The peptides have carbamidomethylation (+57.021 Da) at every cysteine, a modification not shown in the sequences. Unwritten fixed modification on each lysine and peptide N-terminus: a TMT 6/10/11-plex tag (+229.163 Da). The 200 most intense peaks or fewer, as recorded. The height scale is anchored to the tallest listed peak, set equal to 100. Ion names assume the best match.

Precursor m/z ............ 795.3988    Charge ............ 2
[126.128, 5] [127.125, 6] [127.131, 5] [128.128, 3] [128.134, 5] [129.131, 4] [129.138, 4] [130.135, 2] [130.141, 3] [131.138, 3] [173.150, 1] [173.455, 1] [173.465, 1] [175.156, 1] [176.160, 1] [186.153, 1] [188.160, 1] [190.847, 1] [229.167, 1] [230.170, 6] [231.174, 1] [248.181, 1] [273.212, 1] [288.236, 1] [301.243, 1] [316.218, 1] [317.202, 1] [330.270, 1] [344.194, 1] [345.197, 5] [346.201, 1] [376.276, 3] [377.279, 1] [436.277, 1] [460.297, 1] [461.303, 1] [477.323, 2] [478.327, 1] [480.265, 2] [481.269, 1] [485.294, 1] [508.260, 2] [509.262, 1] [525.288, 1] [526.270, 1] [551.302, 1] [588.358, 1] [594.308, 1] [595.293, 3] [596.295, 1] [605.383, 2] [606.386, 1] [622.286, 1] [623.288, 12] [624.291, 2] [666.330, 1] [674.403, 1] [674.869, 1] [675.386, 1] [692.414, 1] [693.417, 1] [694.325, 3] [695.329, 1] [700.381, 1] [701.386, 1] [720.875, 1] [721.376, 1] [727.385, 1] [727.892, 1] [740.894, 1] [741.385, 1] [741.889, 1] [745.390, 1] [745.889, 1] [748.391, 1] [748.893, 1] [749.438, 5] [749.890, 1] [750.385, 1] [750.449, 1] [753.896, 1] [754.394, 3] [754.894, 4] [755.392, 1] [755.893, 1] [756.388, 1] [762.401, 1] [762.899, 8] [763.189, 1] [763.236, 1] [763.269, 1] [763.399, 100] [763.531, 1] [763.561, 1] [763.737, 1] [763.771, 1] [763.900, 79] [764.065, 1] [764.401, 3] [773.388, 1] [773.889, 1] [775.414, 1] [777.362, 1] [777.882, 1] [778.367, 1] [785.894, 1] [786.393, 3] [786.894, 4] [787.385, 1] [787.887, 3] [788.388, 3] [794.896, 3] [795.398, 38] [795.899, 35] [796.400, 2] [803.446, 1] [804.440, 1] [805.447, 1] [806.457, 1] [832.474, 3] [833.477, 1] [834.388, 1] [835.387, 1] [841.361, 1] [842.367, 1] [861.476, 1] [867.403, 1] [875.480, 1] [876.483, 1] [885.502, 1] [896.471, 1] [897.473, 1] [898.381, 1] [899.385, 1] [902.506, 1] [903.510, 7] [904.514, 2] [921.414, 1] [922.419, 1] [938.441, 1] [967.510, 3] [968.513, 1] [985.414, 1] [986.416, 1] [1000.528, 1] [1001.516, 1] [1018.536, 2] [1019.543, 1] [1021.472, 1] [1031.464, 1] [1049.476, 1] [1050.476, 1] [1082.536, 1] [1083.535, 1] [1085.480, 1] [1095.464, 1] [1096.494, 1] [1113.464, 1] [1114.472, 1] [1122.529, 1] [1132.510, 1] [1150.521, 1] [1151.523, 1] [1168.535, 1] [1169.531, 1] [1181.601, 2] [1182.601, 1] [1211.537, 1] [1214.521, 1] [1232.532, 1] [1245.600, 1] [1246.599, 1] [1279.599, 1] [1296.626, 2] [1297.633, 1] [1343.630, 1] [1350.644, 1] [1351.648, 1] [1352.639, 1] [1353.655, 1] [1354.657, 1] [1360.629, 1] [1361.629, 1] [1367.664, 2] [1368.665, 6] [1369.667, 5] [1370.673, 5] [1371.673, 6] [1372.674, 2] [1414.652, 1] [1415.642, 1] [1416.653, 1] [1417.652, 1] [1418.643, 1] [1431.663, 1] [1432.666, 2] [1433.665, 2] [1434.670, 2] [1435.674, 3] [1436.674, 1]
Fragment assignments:
- y_1 +K, 376.28
- y_2 +T, 477.32
- y_3 +Q, 605.38
- y_4 +S, 692.41
- y_5 +G, 749.44
- y_6 +M(+15.99), 896.47
- y_7 +A, 967.51
- y_8 +D, 1082.54
- y_9 +Y, 1245.60
- b_1 +D, 345.20
- b_2 +Y, 508.26
- b_3 +D, 623.29
- b_4 +A, 694.33
- b_5 +M(+15.99), 841.36
- b_6 +G, 898.38
- b_7 +S, 985.41
- b_8 +Q, 1113.46
- b_9 +T, 1214.52
- y_2-NH3, 460.30
- y_3-NH3, 588.36
- y_4-H2O, 674.40
- y_4-NH3, 675.39
- y_6-CH4SO, 832.47
- y_7-CH4SO, 903.51
- y_8-CH4SO, 1018.54
- y_9-CH4SO, 1181.60
- b_5-CH4SO, 777.36
- b_6-CH4SO, 834.39
- b_7-CH4SO, 921.41
- b_8-CH4SO, 1049.48
- b_8-H2O, 1095.46
- b_9-CH4SO, 1150.52
- a_1, 317.20
- a_2, 480.27
- a_3, 595.29
- a_4, 666.33
- a_8, 1085.48
- precursor-CH4SO²⁺, 763.40
- precursor-H2O²⁺, 786.39
- precursor²⁺, 795.40
- whole tag, 230.17
- tag reporter, 126.13
- tag reporter, 127.13
- tag reporter, 127.13
- tag reporter, 128.13
- tag reporter, 128.13
- tag reporter, 129.13
- tag reporter, 129.14
- tag reporter, 130.14
- tag reporter, 130.14
- tag reporter, 131.14
- whole tag 13C, 231.17
- b_1 13C, 346.20
- y_1 13C, 377.28
- y_2-NH3 13C, 461.30
- y_2 13C, 478.33
- a_2 13C, 481.27
- b_2 13C, 509.26
- a_3 13C, 596.30
- y_3 13C, 606.39
- b_3 13C, 624.29
- y_4 13C, 693.42
- b_4 13C, 695.33
- b_5-CH4SO 13C, 778.37
- precursor-H2O²⁺ 13C, 786.89
- precursor²⁺ 13C, 795.90
- precursor²⁺ 13C2, 796.40
- y_6-CH4SO 13C, 833.48
- b_6-CH4SO 13C, 835.39
- b_5 13C, 842.37
- y_6 13C, 897.47
- b_6 13C, 899.39
- y_7-CH4SO 13C, 904.51
- b_7-CH4SO 13C, 922.42
- y_7 13C, 968.51
- b_7 13C, 986.42
- y_8-CH4SO 13C, 1019.54
- b_8-CH4SO 13C, 1050.48
- y_8 13C, 1083.54
- b_8 13C, 1114.47
- b_9-CH4SO 13C, 1151.52
- y_9-CH4SO 13C, 1182.60
- y_9 13C, 1246.60
Assignment: DYDAM(+15.99)GSQTK - 0.99
Chemical formula: C61[13C]8H110N14[15N]2O24S
Theoretical neutral mass: 1588.7809 Da
Precursor error: +1.4 ppm
Explained intensity: 63%
Bond coverage: 9 of 9
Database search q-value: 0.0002
From protein: RuvB-like 2 (RUVBL2, Q9Y230)
Position in protein: 214-223
Organism: Homo sapiens
Precursor neutral mass: 1588.783 Da

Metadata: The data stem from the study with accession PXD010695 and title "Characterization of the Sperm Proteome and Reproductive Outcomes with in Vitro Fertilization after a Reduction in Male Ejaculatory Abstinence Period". The origin of the sample is Homo sapiens. Recorded for this sample: material: sperm from semen; clinical group: normal. The digestion used trypsin. Instrument: Orbitrap Fusion (fragmentation by HCD).